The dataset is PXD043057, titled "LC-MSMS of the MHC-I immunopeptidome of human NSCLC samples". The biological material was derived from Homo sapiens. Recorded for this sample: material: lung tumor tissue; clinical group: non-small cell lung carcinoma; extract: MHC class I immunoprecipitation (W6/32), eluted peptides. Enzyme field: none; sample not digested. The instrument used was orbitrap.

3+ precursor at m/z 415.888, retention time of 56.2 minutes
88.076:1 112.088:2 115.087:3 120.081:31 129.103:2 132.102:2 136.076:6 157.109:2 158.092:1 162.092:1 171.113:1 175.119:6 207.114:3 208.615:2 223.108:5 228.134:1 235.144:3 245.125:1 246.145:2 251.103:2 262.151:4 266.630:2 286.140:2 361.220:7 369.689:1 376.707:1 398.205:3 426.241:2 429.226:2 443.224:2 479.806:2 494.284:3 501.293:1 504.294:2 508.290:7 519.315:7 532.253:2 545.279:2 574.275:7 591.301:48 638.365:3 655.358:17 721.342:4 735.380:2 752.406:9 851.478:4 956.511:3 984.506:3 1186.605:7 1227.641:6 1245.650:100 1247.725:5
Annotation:
* 175.119 = y1 +R
* 262.151 = y2 +S
* 361.220 = y3 +V
* 508.290 = y4 +F
* 655.358 = y5 +F
* 545.279 = y8++ +RYD
* 157.109 = b2++ +RR
* 591.301 = b4 +YD
* 369.689 = b5++ +F
* 443.224 = b6++ +F
* 984.506 = b7 +V
* 158.092 = y1-NH3
* 245.125 = y2-NH3
* 574.275 = b4-NH3
* 721.342 = b5-NH3
* 956.511 = a7
* 1245.650 = precursor
* 112.088 = imm(R-NH3)
* 120.081 = imm(F)
* 136.076 = imm(Y)
Leading candidate: RRYDFFVSR (confident)
Modified residues: none; Elemental formula: C57H84N18O14; Monoisotopic mass: 1244.6414 Da; Intensity explained: 73%; Bonds covered: 7 of 8; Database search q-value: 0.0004; Organism: Homo sapiens; Residues the ladder does not order: Y3-D4